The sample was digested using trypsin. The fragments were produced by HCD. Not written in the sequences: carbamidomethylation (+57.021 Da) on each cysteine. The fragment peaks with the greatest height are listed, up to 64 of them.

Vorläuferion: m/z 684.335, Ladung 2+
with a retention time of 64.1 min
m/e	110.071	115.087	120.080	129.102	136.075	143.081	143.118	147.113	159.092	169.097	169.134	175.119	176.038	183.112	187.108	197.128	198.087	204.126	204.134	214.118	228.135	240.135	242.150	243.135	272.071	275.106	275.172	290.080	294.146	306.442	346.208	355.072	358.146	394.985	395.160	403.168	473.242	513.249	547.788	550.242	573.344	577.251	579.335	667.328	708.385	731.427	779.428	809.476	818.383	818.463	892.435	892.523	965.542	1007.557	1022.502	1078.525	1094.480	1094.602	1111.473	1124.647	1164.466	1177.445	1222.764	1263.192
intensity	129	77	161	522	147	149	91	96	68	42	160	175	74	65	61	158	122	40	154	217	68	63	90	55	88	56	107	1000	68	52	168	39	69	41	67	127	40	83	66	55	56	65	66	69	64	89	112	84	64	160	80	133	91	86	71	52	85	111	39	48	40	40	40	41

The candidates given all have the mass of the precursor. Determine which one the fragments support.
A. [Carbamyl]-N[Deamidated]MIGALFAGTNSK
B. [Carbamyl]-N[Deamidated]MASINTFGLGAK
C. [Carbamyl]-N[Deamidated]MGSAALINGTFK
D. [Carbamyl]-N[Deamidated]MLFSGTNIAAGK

The answer is D.

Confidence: 99%
Ions assigned:
m/z 120.080: imm(F)
m/z 129.102: y1-18
m/z 147.113: y1
m/z 187.108: y2-17
m/z 204.134: y2
m/z 272.071: b2-18
m/z 275.172: y3
m/z 290.080: b2
m/z 346.208: y4
m/z 403.168: b3
m/z 550.242: b4
m/z 573.344: y6